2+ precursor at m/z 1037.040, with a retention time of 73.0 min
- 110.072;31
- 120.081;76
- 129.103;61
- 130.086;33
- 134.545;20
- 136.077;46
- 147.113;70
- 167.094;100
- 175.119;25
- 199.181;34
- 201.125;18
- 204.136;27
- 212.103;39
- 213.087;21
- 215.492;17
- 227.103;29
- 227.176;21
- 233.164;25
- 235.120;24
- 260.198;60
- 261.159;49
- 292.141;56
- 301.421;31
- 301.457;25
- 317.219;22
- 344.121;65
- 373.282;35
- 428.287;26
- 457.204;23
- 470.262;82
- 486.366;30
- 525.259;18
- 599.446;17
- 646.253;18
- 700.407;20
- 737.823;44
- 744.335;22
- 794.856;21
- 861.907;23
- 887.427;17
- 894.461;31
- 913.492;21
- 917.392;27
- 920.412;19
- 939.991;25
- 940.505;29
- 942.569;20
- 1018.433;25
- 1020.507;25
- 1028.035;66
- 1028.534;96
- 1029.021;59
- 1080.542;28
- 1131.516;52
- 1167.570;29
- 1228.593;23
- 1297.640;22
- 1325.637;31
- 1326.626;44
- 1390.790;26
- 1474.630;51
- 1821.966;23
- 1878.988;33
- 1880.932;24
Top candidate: H[Carbamidomethyl]PNYNSFTINNDILLIK, 90%
Molecular formula: C94H145N25O28
Intensity explained: 56%
Bonds covered: 11 of 16
From protein: chymotrypsin (ctrb.1, Q7SX97)
Residues: 109-125
Species: Danio rerio
Residues the ladder does not order: N3-N5, S6-F7, N10-D12
Identified fragments: [(110.072, "Imm-H"), (120.081, "Imm-F"), (129.103, "y1-18"), (130.086, "y1-17"), (136.077, "Imm-Y"), (147.113, "y1"), (167.094, "a1"), (199.181, "int(IL-28)"), (212.103, "int(PN)"), (227.176, "int(IL)"), (260.198, "y2"), (292.141, "b2"), (344.121, "int(NND)"), (373.282, "y3"), (457.204, "int(INND)"), (486.366, "y4"), (599.446, "y5"), (737.823, "b12^2+"), (917.392, "b7"), (939.991, "y16^2+"), (942.569, "y8"), (1018.433, "b8"), (1028.035, "parent-18^2+"), (1028.534, "parent-17^2+"), (1131.516, "b9"), (1390.790, "y12"), (1474.630, "b12"), (1878.988, "y16")]

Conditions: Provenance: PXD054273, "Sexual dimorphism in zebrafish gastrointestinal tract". Derived from Danio rerio. Conditions of this sample: material: gastrointestinal tract. Digestion was done with trypsin. Fragmentation was carried out by HCD, with Q Exactive HF as the instrument.